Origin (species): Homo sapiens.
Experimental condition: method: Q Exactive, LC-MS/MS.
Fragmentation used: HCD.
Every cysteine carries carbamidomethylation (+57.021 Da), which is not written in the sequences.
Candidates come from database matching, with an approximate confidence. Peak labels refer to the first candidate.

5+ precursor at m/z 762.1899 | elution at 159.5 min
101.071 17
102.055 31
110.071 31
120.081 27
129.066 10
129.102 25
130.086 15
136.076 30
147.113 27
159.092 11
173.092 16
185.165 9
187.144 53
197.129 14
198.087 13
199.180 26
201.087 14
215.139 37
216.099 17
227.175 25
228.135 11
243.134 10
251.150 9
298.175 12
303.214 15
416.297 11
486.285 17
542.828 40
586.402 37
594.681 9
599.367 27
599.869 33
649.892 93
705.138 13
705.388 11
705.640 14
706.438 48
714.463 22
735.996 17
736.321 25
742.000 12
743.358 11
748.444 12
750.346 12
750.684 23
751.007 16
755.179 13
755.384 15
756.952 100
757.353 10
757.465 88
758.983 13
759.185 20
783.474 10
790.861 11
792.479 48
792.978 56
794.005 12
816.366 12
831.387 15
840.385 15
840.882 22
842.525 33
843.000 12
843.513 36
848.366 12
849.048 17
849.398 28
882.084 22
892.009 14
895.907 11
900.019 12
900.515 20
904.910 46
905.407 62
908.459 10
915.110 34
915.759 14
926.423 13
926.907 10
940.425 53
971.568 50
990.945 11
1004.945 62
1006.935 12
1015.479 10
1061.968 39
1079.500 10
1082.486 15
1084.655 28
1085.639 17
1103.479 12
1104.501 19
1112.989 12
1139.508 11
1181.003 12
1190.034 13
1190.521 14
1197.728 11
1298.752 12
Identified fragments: y13^2 756.952, y11^2 649.892, b17^2 1004.945, b15^2 M+1 905.407, y14^2 M+1 792.978, b16^2 940.425, internal TL-CO 187.144, y8 971.568, y14^2 792.479, y12^2 706.438, b15^2 904.910, y9^2 542.828, b18^2 1061.968, y5 586.402, internal TL 215.139, y10^2 M+1 599.869, y7 842.525, imm(E) 102.055, imm(H) 110.071, y9 1084.655, y10^2 599.367, y1 147.113, internal LL-CO 199.180, y1-H2O 129.102, internal LL 227.175, y6 714.463, b14^2 M+1 840.882, y16^2 M+1 900.515, internal NT 216.099, y8^2 486.285, imm(Q) 101.071, internal TA 173.092, y2 303.214, b14^2 840.385, b14-H2O^2 831.387, y1-NH3 130.086, internal EA 201.087, internal TL-H2O 197.129, b21-NH3^2 1190.034, internal NT-H2O 198.087, b19-H2O^2 1103.479, b19^3 742.000, y13-NH3^2 748.444, y15^2 843.000, y16^2 900.019, b20-NH3^2 1139.508, b15-H2O^2 895.907, y3 416.297, y10 1197.728, internal LE 243.134, y14-H2O^2 783.474, internal IH 251.150
Best hit: (+42.01)-RLCQPEGIHICDGTEAENTATLTLLEQQGLIRK 99%
Error: +1.1 ppm | Protein: Phosphoenolpyruvate carboxykinase [GTP], mitochondrial (PCK2, Q16822) | Residues: 53-85 | Species: Homo sapiens | Precursor neutral mass: 3805.913 Da | Residues whose order the peaks leave open: R1-T14, G29-L30